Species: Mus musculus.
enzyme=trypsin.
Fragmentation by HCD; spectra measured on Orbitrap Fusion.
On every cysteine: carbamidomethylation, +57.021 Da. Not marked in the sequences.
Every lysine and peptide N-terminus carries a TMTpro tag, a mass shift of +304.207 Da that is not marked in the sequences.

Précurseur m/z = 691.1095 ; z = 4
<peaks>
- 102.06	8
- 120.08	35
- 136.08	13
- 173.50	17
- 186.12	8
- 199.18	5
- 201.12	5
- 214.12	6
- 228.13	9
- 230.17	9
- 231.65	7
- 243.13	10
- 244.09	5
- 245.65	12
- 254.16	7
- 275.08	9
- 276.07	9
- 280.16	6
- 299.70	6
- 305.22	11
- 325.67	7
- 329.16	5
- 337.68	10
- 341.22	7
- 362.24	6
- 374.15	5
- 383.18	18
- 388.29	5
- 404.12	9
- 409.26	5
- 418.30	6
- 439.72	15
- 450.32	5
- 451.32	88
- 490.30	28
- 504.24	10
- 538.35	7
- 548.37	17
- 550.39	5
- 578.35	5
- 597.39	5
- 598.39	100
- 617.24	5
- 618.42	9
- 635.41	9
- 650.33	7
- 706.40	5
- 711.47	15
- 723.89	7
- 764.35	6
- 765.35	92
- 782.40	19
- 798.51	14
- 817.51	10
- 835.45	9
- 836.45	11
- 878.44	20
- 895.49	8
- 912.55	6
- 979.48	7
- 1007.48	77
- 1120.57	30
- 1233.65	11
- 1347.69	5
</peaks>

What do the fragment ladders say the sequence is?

The precursor, m/z 691.1095 with charge state 4+, has neutral mass 2760.409 Da.

With water plus a proton (19.018) as the starting point, the y ladder from the C-terminus reads:
y1 451.32: +432.30 = K(+304.21)
y2 598.39: +147.07 = F
y3 711.47: +113.08 = L/I
y4 798.51: +87.04 = S
y5 912.55: +114.04 = N
Remaining mass between the last y ion and MH+: 1848.87 = unidentified residues

b ladder (N-terminus first), start = proton (1.007):
b1 362.24: +361.23 = G with the terminal +304.21
b2 490.30: +128.06 = Q
b3 650.33: +160.03 = C(+57.02)
b4 765.35: +115.02 = D
b5 878.44: +113.09 = L/I
b6 1007.48: +129.04 = E
b7 1120.57: +113.09 = L/I
b8 1233.65: +113.08 = L/I
b9 1347.69: +114.04 = N

Joining the ladders at b 1347.69 and y 912.55: 502.18 = unidentified residues

Combined: GQCDLELLN[502.18 Da]NSLFK. These steps give only the mass of each gap. Leu and Ile weigh the same, so both are written L.

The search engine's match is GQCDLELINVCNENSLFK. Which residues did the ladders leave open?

502.18 = VC(+57.02)NE (calculated 502.185)
Calculated mass 2760.407 Da; observed 2760.409 Da.

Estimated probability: 0.99
Marked peaks:
- 451.32: y1
- 598.39: y2
- 299.70: y2++
- 711.47: y3
- 798.51: y4
- 912.55: y5
- 362.24: b1
- 490.30: b2
- 650.33: b3
- 765.35: b4
- 878.44: b5
- 1007.48: b6
- 1120.57: b7
- 1233.65: b8
- 1347.69: b9
- 979.48: a6
- 186.12: internal NV-CO
- 201.12: internal SL
- 214.12: internal NV
- 228.13: internal IN
- 243.13: internal LE
- 244.09: internal NE
- 275.08: internal CN
- 276.07: internal CD
- 341.22: internal LIN
- 374.15: internal NVC
- 404.12: internal QCD
- 102.06: imm E
- 120.08: imm F
- 305.22: tag ion